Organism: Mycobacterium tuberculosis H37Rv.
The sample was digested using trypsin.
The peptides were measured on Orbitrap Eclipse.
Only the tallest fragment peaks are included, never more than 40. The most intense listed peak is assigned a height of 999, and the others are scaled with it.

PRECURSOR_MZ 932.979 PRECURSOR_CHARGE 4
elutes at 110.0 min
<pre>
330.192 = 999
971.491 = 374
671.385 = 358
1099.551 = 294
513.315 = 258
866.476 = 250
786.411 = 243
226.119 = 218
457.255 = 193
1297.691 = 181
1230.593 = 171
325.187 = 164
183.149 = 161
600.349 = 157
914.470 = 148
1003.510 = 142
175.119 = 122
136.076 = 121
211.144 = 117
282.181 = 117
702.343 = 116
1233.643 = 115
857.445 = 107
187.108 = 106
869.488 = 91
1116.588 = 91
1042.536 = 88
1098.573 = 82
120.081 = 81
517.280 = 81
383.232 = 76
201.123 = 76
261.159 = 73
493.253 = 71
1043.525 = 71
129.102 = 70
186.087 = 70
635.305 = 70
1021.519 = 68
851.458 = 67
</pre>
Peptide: LPSFSLTSTSITDGQPLATPQVSGIMGAGGADASPQLR [highly likely, 90%]
PTMs: none
Chemical formula: C160H262N44O56S
Monoisotopic mass: 3727.8727 Da
Explained intensity: 59%
Backbone bonds with an ion: 13 of 37
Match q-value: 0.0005
Protein match: UPF0098 protein Rv2140c (Rv2140c, P9WFN1)
Location: 14-51
Protein's organism: Mycobacterium tuberculosis
Measured neutral mass: 3727.887 Da
Order not shown by the fragments: L1-P2, S3-S10, I11-I25, P35-L37
Assigned peaks:
  120.081 immonium F
  175.119 y1
  183.149 a2
  186.087 GQ internal
  187.108 VS internal
  201.123 SL internal
  211.144 b2
  226.119 QP internal
  282.181 PLA internal
  325.187 PQV internal
  383.232 PLAT internal
  513.315 y4
  600.349 y5
  671.385 y6
  786.411 y7
  857.445 y8
  914.470 y9
  971.491 y10
  1003.510 b10-H2O
  1021.519 b10
  1042.536 y11
  1099.551 y12
  1116.588 b11-H2O
  1230.593 y13